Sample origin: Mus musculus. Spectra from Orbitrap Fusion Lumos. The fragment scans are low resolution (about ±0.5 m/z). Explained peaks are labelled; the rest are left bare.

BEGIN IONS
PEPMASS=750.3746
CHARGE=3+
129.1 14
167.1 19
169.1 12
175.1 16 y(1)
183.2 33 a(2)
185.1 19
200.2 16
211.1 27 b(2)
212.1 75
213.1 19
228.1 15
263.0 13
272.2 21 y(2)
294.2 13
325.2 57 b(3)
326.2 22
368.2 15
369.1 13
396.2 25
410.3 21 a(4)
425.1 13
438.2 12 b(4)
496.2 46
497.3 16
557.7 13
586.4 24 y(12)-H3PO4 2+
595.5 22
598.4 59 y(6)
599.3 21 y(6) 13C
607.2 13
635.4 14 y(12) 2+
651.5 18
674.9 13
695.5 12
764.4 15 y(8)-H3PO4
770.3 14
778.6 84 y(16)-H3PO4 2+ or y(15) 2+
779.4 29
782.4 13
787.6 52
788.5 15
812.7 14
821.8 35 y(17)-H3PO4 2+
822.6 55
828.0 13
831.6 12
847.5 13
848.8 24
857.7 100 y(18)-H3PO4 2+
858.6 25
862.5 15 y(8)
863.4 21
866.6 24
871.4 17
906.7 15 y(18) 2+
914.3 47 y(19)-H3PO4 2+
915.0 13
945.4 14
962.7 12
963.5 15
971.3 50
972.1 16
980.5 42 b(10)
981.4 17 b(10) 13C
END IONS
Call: LPNLASPSAEGPPRPS[+79.9663]PGTAPR
Reliability: very likely, 85%
Runners-up: LPNLAS[+79.9663]PSAEGPPRPSPGTAPR (long shot, 10%)
PTMs: phosphorylation on S16 | Molecular formula: C94H154N29O33P | Calculated mass: 2248.1001 Da | Backbone bonds with an ion: 8 of 21 | Organism: Mus musculus | Order not fixed by the main ion series: L1-P2, A5-E10, G11-R14, P15-S16, P17-A20